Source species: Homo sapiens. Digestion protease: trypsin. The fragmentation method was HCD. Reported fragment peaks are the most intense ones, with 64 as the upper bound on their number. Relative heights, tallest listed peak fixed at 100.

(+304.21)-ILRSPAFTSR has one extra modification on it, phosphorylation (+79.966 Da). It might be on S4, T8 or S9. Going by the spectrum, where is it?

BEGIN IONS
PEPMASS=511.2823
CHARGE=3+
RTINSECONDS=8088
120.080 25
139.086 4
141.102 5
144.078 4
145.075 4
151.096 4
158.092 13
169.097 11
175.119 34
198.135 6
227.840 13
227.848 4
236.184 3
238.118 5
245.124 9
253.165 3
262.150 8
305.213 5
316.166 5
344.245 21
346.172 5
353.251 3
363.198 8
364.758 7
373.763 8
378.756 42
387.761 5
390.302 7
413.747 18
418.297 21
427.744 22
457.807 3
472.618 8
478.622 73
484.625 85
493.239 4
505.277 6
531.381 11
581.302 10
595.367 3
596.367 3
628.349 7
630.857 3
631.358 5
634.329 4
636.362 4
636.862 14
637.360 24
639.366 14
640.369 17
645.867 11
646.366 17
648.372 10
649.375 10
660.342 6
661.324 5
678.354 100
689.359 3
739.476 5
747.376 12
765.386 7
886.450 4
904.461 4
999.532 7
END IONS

Supporting ion data: b4++ at 427.744, y5 at 581.302 and y6 at 678.354. Fit: S4, not T8. It is S4, and not S9, that fits b4++ at 427.744, y5 at 581.302 and y6 at 678.354. The site turns out to be S4: (+304.21)-ILRS(+79.97)PAFTSR.

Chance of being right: 99%
Peaks accounted for: {"175.119": "y1", "262.150": "y2", "363.198": "y3", "581.302": "y5", "678.354": "y6", "418.297": "b1", "531.381": "b2", "344.245": "b3++", "427.744": "b4++", "158.092": "y1-NH3", "245.124": "y2-NH3", "346.172": "y3-NH3", "493.239": "y4-NH3", "660.342": "y6-H2O", "661.324": "y6-NH3", "747.376": "y7-H3PO4", "378.756": "b4-H3PO4++", "390.302": "a1", "478.622": "prec-H3PO4+++", "505.277": "prec-H2O+++", "141.102": "int(PA-CO)", "169.097": "int(PA)", "316.166": "int(PAF)", "120.080": "imm. F", "305.213": "cleaved tag"}